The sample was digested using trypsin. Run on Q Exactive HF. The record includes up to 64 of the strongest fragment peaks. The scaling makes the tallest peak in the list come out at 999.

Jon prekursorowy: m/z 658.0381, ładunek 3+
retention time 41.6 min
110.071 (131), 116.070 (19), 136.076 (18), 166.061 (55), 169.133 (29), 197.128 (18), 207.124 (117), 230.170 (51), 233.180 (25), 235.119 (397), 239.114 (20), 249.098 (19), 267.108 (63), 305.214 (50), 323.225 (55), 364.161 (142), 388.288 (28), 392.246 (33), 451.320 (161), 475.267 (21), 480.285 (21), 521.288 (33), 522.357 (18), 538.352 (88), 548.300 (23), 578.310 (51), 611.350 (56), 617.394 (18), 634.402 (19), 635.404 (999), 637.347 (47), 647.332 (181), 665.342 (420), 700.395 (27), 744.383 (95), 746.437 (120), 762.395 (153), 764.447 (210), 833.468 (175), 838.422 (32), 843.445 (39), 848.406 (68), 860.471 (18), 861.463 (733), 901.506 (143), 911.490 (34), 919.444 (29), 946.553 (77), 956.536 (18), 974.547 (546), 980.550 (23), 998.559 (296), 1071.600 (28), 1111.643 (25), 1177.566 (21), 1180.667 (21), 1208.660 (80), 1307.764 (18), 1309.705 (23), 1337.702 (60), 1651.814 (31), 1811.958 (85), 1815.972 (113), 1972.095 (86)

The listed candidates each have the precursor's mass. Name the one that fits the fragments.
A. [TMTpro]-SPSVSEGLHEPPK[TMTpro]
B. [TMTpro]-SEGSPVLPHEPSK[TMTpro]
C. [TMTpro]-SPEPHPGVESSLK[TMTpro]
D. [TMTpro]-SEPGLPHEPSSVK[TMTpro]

[TMTpro]-SEGSPVLPHEPSK[TMTpro], choice B. Tally of matched b and y ions: 2 for A, 18 for B, 2 for C and 3 for D.

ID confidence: almost certain, 99%
Interpreted peaks:
y1	451.32
y2	538.35
y3	635.40
y4	764.45
y5	901.51
y6	998.56
y7	1111.64
y9	1307.76
b1	392.25
b2	521.29
b3	578.31
b4	665.34
b5	762.40
b6	861.46
b7	974.55
b8	1071.60
b9	1208.66
b10	1337.70
y3-H2O	617.39
y4-H2O	746.44
y6-H2O	980.55
b4-H2O	647.33
b5-H2O	744.38
b6-H2O	843.45
b7-H2O	956.54
a4	637.35
a6	833.47
a7	946.55
a9	1180.67
a10	1309.71
p	1972.10
internal PV-CO	169.13
internal PV	197.13
internal PH-CO	207.12
internal PH	235.12
internal HE-CO	239.11
internal HE-H2O	249.10
internal HE	267.11
internal PHE	364.16
imm(H)	110.07
intact tag	305.21